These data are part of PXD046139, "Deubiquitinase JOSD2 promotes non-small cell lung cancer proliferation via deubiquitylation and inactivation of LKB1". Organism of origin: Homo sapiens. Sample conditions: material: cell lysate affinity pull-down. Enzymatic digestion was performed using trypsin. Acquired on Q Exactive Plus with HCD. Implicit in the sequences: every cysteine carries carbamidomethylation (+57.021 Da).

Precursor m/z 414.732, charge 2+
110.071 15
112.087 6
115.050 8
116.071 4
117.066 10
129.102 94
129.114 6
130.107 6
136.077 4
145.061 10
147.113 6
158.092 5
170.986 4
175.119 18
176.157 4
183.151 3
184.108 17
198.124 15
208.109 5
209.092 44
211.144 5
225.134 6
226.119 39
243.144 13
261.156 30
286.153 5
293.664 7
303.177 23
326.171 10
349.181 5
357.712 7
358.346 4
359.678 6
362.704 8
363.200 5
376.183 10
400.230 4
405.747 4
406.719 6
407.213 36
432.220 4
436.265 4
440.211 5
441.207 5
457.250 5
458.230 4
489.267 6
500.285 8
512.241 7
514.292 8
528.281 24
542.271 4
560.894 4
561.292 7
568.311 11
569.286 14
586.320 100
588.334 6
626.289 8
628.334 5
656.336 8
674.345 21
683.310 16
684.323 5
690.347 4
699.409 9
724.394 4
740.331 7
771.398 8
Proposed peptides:
1) NKPLDNK: 98%
Modifications: none
Intensity explained: 42%
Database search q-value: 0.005
From protein: E3 ubiquitin-protein ligase RBBP6 (RBBP6, Q7Z6E9)
Measured neutral mass: 827.449 Da
Order not fixed by the main ion series: none
Marked peaks:
* 147.113 = y1
* 261.156 = y2
* 376.183 = y3
* 489.267 = y4
* 586.320 = y5
* 293.664 = y5²⁺
* 357.712 = y6²⁺
* 243.144 = b2
* 568.311 = b5
* 129.102 = y1-H2O
* 225.134 = b2-H2O
* 226.119 = b2-NH3
* 326.171 = internal PLD
* 440.211 = internal PLDN
* 130.107 = y1-H2O M+1